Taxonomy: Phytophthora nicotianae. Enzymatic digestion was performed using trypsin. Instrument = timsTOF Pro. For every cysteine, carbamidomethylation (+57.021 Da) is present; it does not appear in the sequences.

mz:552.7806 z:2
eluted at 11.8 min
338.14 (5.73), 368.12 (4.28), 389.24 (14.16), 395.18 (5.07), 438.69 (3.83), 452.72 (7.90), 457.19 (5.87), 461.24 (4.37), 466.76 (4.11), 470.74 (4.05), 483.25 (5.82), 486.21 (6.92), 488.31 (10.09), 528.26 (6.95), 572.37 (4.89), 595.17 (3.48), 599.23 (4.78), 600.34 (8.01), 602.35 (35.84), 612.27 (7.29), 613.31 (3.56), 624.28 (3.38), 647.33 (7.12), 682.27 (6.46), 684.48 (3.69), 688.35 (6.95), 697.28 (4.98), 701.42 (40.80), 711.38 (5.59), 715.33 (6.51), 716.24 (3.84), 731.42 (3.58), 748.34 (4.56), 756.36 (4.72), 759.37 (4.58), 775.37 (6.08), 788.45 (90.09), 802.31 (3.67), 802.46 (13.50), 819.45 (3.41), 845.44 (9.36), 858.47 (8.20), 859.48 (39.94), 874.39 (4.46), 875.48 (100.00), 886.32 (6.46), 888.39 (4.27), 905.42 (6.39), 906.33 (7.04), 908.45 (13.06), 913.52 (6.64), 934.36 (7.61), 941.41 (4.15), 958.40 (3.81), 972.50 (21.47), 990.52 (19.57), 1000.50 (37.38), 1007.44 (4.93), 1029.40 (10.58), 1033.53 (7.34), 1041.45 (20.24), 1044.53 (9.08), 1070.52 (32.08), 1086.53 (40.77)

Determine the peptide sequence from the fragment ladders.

Precursor at m/z 552.7806 and 2+, hence neutral mass 1103.547 Da.

Series: y; read from: C-terminus; start: water plus a proton (19.018):
y(n) 389.24: +370.22 = a gap, not read here
y(n) 488.31: +99.07 = V
y(n) 602.35: +114.04 = N
y(n) 701.42: +99.07 = V
y(n) 788.45: +87.03 = S
y(n) 875.48: +87.03 = S
y(n) 990.52: +115.04 = D
Remaining mass between the last y ion and MH+: 114.03 = N

From these steps alone: NDSSVNV<gap 370.22>.

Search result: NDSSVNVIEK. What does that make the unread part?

IEK accounts for the 370.22 gap (calc. 370.222).
Calculated mass 1103.546 Da; observed 1103.547 Da.

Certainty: very strong
Ion assignments: 389.24 y3; 488.31 y4; 599.23 b6-H2O; 602.35 y5; 701.42 y6; 788.45 y7; 858.47 y8-NH3; 875.48 y8; 941.41 b9-NH3; 972.50 y9-H2O; 990.52 y9